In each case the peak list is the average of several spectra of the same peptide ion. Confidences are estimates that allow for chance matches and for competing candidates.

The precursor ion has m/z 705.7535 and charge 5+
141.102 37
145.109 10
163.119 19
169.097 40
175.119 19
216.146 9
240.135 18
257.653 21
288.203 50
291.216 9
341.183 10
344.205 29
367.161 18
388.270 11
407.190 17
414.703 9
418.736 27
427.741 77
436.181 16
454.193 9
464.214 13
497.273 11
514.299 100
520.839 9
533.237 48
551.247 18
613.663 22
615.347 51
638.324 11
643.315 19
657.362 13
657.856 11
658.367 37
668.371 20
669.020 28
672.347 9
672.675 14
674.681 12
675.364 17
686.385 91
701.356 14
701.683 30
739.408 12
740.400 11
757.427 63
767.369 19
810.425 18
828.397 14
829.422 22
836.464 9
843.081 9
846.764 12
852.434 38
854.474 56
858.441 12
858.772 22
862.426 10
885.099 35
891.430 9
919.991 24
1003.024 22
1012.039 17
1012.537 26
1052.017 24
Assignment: (+144.10)-AQPSDNAPEK(+144.10)GNK(+144.10)S(+79.97)PSPPPDGSPAATPEIR
Est. probability: 0.65
Close rivals: (+144.10)-AQPSDNAPEK(+144.10)GNK(+144.10)SPSPPPDGS(+79.97)PAATPEIR 0.20; (+144.10)-AQPSDNAPEK(+144.10)GNK(+144.10)SPS(+79.97)PPPDGSPAATPEIR 0.15
Protein: Myc box-dependent-interacting protein 1 (Bin1, O08539); Taxon: Mus musculus
Annotation, taking the likeliest candidate: y1+ 175.119 | y2+ 288.203 | y4+ 514.299 | y4++ 257.653 | y5+ 615.347 | y6+ 686.385 | y7+ 757.427 | y8+ 854.474 | y8++ 427.741 | b1+ 216.146 | b2+ 344.205 | b5+ 643.315 | b7+ 828.397 | b20+++ 843.081 | y4-NH3+ 497.273 | y6-H2O+ 668.371 | y7-H2O+ 739.408 | y7-NH3+ 740.400 | y8-H2O+ 836.464 | y8-H2O++ 418.736 | b14-H3PO4++ 919.991 | b16-H3PO4++ 1012.039 | b16-H2O++ 1052.017 | int(AP-CO) 141.102 | int(AP) 169.097 | int(PAA) 240.135 | int(PAAT) 341.183 | int(PPDG) 367.161 | int(PPPD) 407.190 | int(PPDGS) 454.193 | int(PPPDG) 464.214 | int(PPPDGS) 551.247 | intact tag 145.109 | b16-H3PO4++ isotope 1012.537

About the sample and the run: Taxonomy: Mus musculus. MS2 fragmentation method: HCD.